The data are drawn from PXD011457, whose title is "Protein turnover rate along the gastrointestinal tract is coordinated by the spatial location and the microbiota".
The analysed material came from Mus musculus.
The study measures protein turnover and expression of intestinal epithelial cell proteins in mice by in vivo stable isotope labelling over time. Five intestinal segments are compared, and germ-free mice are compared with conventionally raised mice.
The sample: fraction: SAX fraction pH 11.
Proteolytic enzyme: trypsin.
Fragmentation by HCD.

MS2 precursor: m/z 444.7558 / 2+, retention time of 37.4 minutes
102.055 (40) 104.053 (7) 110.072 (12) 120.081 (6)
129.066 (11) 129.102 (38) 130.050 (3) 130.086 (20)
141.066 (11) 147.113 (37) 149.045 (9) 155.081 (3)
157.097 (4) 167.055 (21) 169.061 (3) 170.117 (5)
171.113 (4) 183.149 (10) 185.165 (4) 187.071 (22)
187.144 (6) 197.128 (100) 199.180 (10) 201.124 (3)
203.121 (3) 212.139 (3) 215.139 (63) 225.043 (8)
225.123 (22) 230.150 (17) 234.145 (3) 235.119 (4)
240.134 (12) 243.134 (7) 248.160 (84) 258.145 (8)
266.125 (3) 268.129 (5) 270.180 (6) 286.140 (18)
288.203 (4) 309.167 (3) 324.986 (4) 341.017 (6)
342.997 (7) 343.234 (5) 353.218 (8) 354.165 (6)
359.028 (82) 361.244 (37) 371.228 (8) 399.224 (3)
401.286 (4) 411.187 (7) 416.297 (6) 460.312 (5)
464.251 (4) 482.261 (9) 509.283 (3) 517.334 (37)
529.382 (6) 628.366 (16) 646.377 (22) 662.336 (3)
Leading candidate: ELEGVITK (confidence 99%)
Mods: none
Formula: C39H69N9O14
Mass error: +0.7 ppm
Intensity explained: 56%
Backbone bonds with an ion: 6 of 7
From protein: General vesicular transport factor p115 (Uso1, Q9Z1Z0)
Location: 619-626
Observed mass: 887.497 Da
Residues whose order the peaks leave open: E1-L2
Ions assigned: 147.11 (y1) | 248.16 (y2) | 361.24 (y3) | 460.31 (y4) | 517.33 (y5) | 646.38 (y6) | 243.13 (b2) | 129.10 (y1-H2O) | 130.09 (y1-NH3) | 230.15 (y2-H2O) | 343.23 (y3-H2O) | 628.37 (y6-H2O) | 371.23 (y7-H2O^2) | 225.12 (b2-H2O) | 354.17 (b3-H2O) | 411.19 (b4-H2O) | 102.06 (a1) | 215.14 (a2) | 157.10 (GV internal) | 169.06 (EG-H2O internal) | 187.07 (EG internal) | 268.13 (EGV-H2O internal) | 270.18 (GVI internal) | 286.14 (EGV internal) | 399.22 (LEGV internal)